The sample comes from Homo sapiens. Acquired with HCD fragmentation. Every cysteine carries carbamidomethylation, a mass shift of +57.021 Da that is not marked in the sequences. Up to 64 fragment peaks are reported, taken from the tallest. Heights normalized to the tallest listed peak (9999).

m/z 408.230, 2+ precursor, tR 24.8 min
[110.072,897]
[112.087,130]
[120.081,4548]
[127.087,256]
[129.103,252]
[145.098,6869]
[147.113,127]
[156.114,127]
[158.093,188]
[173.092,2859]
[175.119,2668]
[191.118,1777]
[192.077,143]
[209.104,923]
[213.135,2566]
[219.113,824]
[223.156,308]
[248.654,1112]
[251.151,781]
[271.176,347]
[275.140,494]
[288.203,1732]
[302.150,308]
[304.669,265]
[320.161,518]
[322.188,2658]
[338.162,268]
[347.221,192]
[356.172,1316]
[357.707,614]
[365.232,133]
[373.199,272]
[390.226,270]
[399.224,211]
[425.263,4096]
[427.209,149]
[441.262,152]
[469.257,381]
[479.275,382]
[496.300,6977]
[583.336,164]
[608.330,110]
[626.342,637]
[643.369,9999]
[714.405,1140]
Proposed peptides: {"TAFAHLR": 0.99}
Mods: none; Molecular formula: C37H58N12O9; Monoisotopic mass: 814.4450 Da; Matched intensity: 91%; Cleavages seen: 6 of 6; Neutral mass: 814.445 Da
Marked peaks:
- 110.07: imm. H
- 112.09: imm. R-NH3
- 120.08: imm. F
- 145.10: a2
- 158.09: y1-NH3
- 173.09: b2
- 175.12: y1
- 191.12: internal-AF-CO
- 209.10: internal-AH
- 219.11: internal-AF
- 223.16: internal-HL-CO
- 248.65: y4++
- 251.15: internal-HL
- 271.18: y2-NH3
- 288.20: y2
- 302.15: b3-H2O
- 320.16: b3
- 322.19: y5++
- 356.17: internal-FAH
- 357.71: y6++
- 399.22: precursor-H2O++
- 425.26: y3
- 427.21: internal-AFAH
- 469.26: internal-FAHL
- 479.28: y4-NH3
- 496.30: y4
- 626.34: y5-NH3
- 643.37: y5
- 714.41: y6